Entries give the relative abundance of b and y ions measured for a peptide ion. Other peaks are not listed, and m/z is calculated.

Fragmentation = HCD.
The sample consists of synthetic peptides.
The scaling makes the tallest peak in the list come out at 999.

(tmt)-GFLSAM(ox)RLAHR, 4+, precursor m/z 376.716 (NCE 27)
175.119, 160 (y(1))
287.192, 200 (b(1))
290.829, 20 (y(7)³⁺)
312.178, 30 (y(2))
319.840, 60 (y(8)³⁺)
326.704, 20 (y(5)²⁺)
383.215, 20 (y(3))
400.221, 100 (y(6)²⁺)
434.260, 999 (b(2))
435.740, 260 (y(7)²⁺)
479.256, 719 (y(8)²⁺)
496.299, 20 (y(4))
535.798, 30 (y(9)²⁺)
547.344, 140 (b(3))
634.376, 10 (b(4))

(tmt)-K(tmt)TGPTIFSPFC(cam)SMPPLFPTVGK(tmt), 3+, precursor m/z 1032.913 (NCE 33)
365.737, 30 (y(5)²⁺)
376.276, 40 (y(1))
433.297, 100 (y(2))
439.271, 20 (y(6)²⁺)
472.302, 20 (b(5)²⁺)
528.845, 90 (b(6)²⁺)
532.366, 30 (y(3))
544.339, 30 (y(8)²⁺)
587.428, 30 (b(1))
592.866, 999 (y(9)²⁺)
602.379, 130 (b(7)²⁺)
633.413, 20 (y(4))
645.895, 270 (b(8)²⁺)
688.476, 10 (b(2))
694.421, 10 (b(9)²⁺)
730.466, 470 (y(5))
745.497, 10 (b(3))
767.955, 100 (b(10)²⁺)
847.971, 150 (b(11)²⁺)
877.534, 140 (y(6))
891.487, 310 (b(12)²⁺)
947.494, 10 (y(15)²⁺)
957.007, 190 (b(13)²⁺)
990.619, 40 (y(7))
1005.533, 30 (b(14)²⁺)
1056.682, 50 (b(6))
1087.671, 110 (y(8))
1110.602, 20 (b(16)²⁺)
1184.724, 410 (y(9))
1203.750, 60 (b(7))
1290.782, 90 (b(8))
1315.765, 10 (y(10))
1402.797, 20 (y(11))
1534.903, 10 (b(10))
1913.007, 20 (b(13))

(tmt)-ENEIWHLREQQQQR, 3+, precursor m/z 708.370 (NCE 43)
175.119, 559 (y(1))
303.178, 70 (y(2))
359.213, 210 (b(1))
431.236, 70 (y(3))
473.256, 270 (b(2))
519.764, 80 (b(6)²⁺)
543.294, 30 (y(8)²⁺)
559.295, 70 (y(4))
576.306, 50 (b(7)²⁺)
602.298, 999 (b(3))
611.824, 50 (y(9)²⁺)
654.357, 40 (b(8)²⁺)
704.863, 60 (y(10)²⁺)
715.382, 559 (b(4))
718.878, 50 (b(9)²⁺)
761.405, 60 (y(11)²⁺)
782.907, 50 (b(10)²⁺)
816.396, 180 (y(6))
846.936, 30 (b(11)²⁺)
882.948, 30 (y(13)²⁺)
901.462, 210 (b(5))
974.995, 40 (b(13)²⁺)
1038.521, 20 (b(6))
1151.605, 20 (b(7))

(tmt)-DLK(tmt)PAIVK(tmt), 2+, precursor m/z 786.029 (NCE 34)
345.197, 190 (b(1))
376.276, 420 (y(1))
458.281, 140 (b(2))
475.344, 170 (y(2))
557.392, 70 (y(6)²⁺)
598.394, 40 (b(7)²⁺)
613.934, 999 (y(7)²⁺)
756.518, 899 (y(5))
815.539, 669 (b(3))
983.629, 60 (b(5))
1096.713, 190 (b(6))
1195.781, 200 (b(7))

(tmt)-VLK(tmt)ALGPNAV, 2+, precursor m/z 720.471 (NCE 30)
303.166, 10 (y(3))
329.239, 230 (b(1))
400.219, 170 (y(4))
442.323, 90 (b(2))
457.241, 160 (y(5))
492.355, 569 (b(5)²⁺)
520.865, 410 (b(6)²⁺)
569.392, 50 (b(7)²⁺)
570.325, 40 (y(6))
626.413, 669 (b(8)²⁺)
641.362, 30 (y(7))
661.932, 999 (b(9)²⁺)
799.581, 80 (b(3))
870.618, 100 (b(4))
983.702, 150 (b(5))
998.620, 50 (y(8))
1040.723, 110 (b(6))
1111.704, 100 (y(9))

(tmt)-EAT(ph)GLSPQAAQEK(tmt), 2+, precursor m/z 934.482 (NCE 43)
359.213, 999 (b(1))
376.276, 679 (y(1))
430.250, 340 (b(2))
505.318, 320 (y(2))
544.301, 60 (y(8)²⁺)
633.377, 180 (y(3))
704.414, 270 (y(4))
775.451, 140 (y(5))
1000.562, 220 (y(7))
1087.594, 50 (y(8))

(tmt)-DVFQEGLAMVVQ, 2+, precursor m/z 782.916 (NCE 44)
147.076, 509 (y(1))
246.145, 130 (y(2))
345.197, 270 (b(1))
444.266, 250 (b(2))
591.334, 509 (b(3))
719.393, 410 (b(4))
848.435, 230 (b(5))
905.457, 999 (b(6))
1018.541, 320 (b(7))
1089.578, 250 (b(8))

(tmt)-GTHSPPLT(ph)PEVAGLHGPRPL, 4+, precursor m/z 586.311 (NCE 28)
229.155, 50 (y(2))
263.153, 60 (b(3)²⁺)
306.669, 150 (b(4)²⁺)
338.698, 490 (y(6)²⁺)
355.195, 50 (b(5)²⁺)
388.239, 20 (b(2))
395.240, 50 (y(7)²⁺)
414.903, 160 (y(12)³⁺)
423.751, 100 (y(8)²⁺)
459.269, 110 (y(9)²⁺)
460.264, 30 (b(7)²⁺)
482.309, 160 (y(4))
508.804, 140 (y(10)²⁺)
525.298, 20 (b(3))
539.330, 719 (y(5))
545.287, 50 (y(15)³⁺)
550.771, 70 (b(8)²⁺)
573.325, 70 (y(11)²⁺)
577.638, 999 (y(16)³⁺)
606.648, 10 (y(17)³⁺)
612.330, 130 (b(4))
621.851, 999 (y(12)²⁺)
663.818, 160 (b(10)²⁺)
676.389, 360 (y(6))
712.358, 100 (y(13)²⁺)
713.352, 50 (b(11)²⁺)
748.871, 40 (b(12)²⁺)
768.900, 40 (y(14)²⁺)
817.427, 160 (y(15)²⁺)
846.494, 160 (y(8))
865.953, 210 (y(16)²⁺)
917.532, 90 (y(9))
1016.600, 50 (y(10))
1242.695, 130 (y(12))

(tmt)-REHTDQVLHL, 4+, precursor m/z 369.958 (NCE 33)
132.102, 50 (y(1))
193.639, 10 (b(1)²⁺)
218.129, 80 (b(3)³⁺)
251.812, 30 (b(4)³⁺)
258.161, 120 (b(2)²⁺)
269.161, 400 (y(2))
290.154, 150 (b(5)³⁺)
326.690, 330 (b(3)²⁺)
377.214, 50 (b(4)²⁺)
382.245, 170 (y(3))
386.271, 10 (b(1))
434.727, 999 (b(5)²⁺)
481.313, 40 (y(4))
498.757, 240 (b(6)²⁺)
515.314, 60 (b(2))
548.291, 40 (b(7)²⁺)
609.372, 10 (y(5))

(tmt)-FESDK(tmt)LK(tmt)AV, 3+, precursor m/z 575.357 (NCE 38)
377.239, 190 (b(1))
506.281, 240 (b(2))
508.865, 999 (y(5)²⁺)
533.303, 140 (b(5)²⁺)
546.381, 160 (y(3))
566.379, 60 (y(6)²⁺)
589.845, 90 (b(6)²⁺)
593.313, 40 (b(3))
609.895, 280 (y(7)²⁺)
659.465, 100 (y(4))
674.416, 230 (y(8)²⁺)
708.340, 519 (b(4))

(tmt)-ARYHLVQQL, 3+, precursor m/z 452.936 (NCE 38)
132.102, 150 (y(1))
229.158, 20 (b(2)²⁺)
260.160, 10 (y(2))
310.690, 20 (b(3)²⁺)
379.219, 999 (b(4)²⁺)
435.761, 939 (b(5)²⁺)
457.308, 20 (b(2))
485.295, 569 (b(6)²⁺)
549.325, 370 (b(7)²⁺)
613.354, 40 (b(8)²⁺)
620.372, 20 (b(3))
757.431, 110 (b(4))
870.515, 40 (b(5))
969.583, 30 (b(6))

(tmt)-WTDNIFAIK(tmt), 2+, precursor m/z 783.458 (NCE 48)
376.276, 709 (y(1))
416.250, 519 (b(1))
489.360, 280 (y(2))
517.297, 140 (b(2))
560.397, 250 (y(3))
632.324, 999 (b(3))
707.465, 200 (y(4))
746.367, 779 (b(4))
820.549, 40 (y(5))
859.451, 270 (b(5))
934.592, 40 (y(6))
1006.520, 150 (b(6))

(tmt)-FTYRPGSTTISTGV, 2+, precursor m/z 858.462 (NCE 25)
175.108, 53 (y(2))
276.155, 88 (y(3))
363.187, 140 (y(4))
377.239, 175 (b(1))
478.286, 88 (b(2))
519.782, 35 (b(7)²⁺)
620.830, 53 (b(9)²⁺)
641.350, 53 (b(3))
677.372, 543 (b(10)²⁺)
720.888, 526 (b(11)²⁺)
771.412, 999 (b(12)²⁺)
797.451, 210 (b(4))
799.922, 736 (b(13)²⁺)
919.473, 210 (y(10))
1238.638, 53 (y(12))
1339.685, 140 (y(13))
1353.736, 140 (b(10))
1440.768, 70 (b(11))

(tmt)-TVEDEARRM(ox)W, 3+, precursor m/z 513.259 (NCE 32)
205.097, 70 (y(1))
331.218, 90 (b(1))
368.190, 330 (y(5)²⁺)
430.286, 180 (b(2))
432.711, 410 (y(6)²⁺)
490.224, 90 (y(7)²⁺)
515.772, 40 (b(7)²⁺)
559.329, 300 (b(3))
593.823, 60 (b(8)²⁺)
674.356, 999 (b(4))
803.398, 380 (b(5))